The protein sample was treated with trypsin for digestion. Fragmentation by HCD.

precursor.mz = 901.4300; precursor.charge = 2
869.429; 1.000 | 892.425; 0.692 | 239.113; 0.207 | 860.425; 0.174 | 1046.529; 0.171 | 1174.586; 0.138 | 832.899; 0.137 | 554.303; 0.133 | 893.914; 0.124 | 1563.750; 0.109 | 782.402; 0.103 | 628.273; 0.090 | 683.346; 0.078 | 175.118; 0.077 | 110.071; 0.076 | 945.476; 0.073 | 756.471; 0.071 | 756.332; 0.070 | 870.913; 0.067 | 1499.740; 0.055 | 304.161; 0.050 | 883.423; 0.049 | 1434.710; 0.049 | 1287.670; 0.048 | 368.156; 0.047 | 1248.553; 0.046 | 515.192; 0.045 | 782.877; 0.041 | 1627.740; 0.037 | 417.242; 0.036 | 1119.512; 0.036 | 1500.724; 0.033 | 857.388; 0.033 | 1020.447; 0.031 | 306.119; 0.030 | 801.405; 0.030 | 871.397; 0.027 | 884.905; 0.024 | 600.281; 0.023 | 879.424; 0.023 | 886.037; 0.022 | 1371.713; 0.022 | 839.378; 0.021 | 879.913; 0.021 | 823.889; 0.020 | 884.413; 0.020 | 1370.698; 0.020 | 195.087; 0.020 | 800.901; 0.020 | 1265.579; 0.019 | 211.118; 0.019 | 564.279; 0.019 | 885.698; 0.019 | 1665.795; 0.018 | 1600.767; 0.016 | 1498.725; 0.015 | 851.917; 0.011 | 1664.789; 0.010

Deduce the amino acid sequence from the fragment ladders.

Precursor neutral mass is 1800.845 Da (m/z 901.4300, charge state 2+).

y ladder from the C-terminus, baseline water + proton = 19.018:
y1 175.118: +156.100 = R
y2 304.161: +129.043 = E
y3 417.242: +113.081 = L/I
y4 554.303: +137.061 = H
y5 683.346: +129.043 = E
y7 945.476: +262.130 = a gap that fits V + Y (order open)
y8 1046.529: +101.053 = T
y9 1174.586: +128.057 = Q
y10 1287.670: +113.084 = L/I
y11 1434.710: +147.040 = M(+15.99)
y12 1563.750: +129.040 = E
y13 1664.789: +101.039 = T
MH+ minus the last y ion: 137.06 = H

b series (read from the N-terminus; start 1.007, a proton):
b2 239.113: +238.106 = a gap that fits H + T (order open)
b3 368.156: +129.043 = E
b4 515.192: +147.036 = M(+15.99)
b5 628.273: +113.081 = L/I
b6 756.332: +128.059 = Q
b7 857.388: +101.056 = T
b8 1020.447: +163.059 = Y
b9 1119.512: +99.065 = V
b10 1248.553: +129.041 = E
b 1627.740: +379.187 = unidentified residues
Mass difference, last b ion to MH+ minus H2O: 156.10 = R

The peptide HTEM[Oxidation]IQTYVEHIER is the match, with a theoretical mass of 1800.846 Da. Telling L from I takes more than these masses.

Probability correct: 99%
What each peak is: 175.118 y1 | 304.161 y2 | 417.242 y3 | 554.303 y4 | 683.346 y5 | 945.476 y7 | 1046.529 y8 | 1174.586 y9 | 1287.670 y10 | 1434.710 y11 | 1563.750 y12 | 1664.789 y13 | 832.899 y13++ | 239.113 b2 | 368.156 b3 | 515.192 b4 | 628.273 b5 | 756.332 b6 | 857.388 b7 | 1020.447 b8 | 1119.512 b9 | 1248.553 b10 | 1627.740 b13 | 1370.698 y11-CH4SO | 1499.740 y12-CH4SO | 800.901 y13-CH4SO++ | 823.889 y13-H2O++ | 564.279 b5-CH4SO | 839.378 b7-H2O | 211.118 a2 | 600.281 a5 | 869.429 prec-CH4SO++ | 892.425 prec-H2O++ | 110.071 immonium H | 801.405 y13-CH4SO++ iso1 | 1665.795 y13 iso1